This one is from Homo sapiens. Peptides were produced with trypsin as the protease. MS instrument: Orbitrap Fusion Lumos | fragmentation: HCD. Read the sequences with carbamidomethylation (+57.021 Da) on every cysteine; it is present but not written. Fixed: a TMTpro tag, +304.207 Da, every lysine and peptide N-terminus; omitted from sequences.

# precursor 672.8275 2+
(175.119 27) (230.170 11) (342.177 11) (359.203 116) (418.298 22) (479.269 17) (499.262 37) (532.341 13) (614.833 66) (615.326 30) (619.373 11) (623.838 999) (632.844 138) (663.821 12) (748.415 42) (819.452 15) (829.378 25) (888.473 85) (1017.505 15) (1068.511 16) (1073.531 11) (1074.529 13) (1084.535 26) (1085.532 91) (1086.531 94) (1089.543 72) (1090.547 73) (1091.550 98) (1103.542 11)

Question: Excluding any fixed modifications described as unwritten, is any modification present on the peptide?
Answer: Yes, specifically phosphorylation on S6.

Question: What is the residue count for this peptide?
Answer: A total of 9 residues.

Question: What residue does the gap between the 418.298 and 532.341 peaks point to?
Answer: With a residue mass of 114.043, asparagine (N) matches the gap of 114.043.

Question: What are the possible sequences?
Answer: LNSEAS(+79.97)PSR (99%)

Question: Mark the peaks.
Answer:
y1+: 175.119
y3-NH3+: 342.177
y3+: 359.203
b1+: 418.298
y5-H3PO4+: 499.262
b2+: 532.341
b3+: 619.373
precursor-H3PO4++: 623.838
precursor-H2O++: 663.821
b4+: 748.415
b5+: 819.452
y8-H3PO4+: 829.378
b6-H3PO4+: 888.473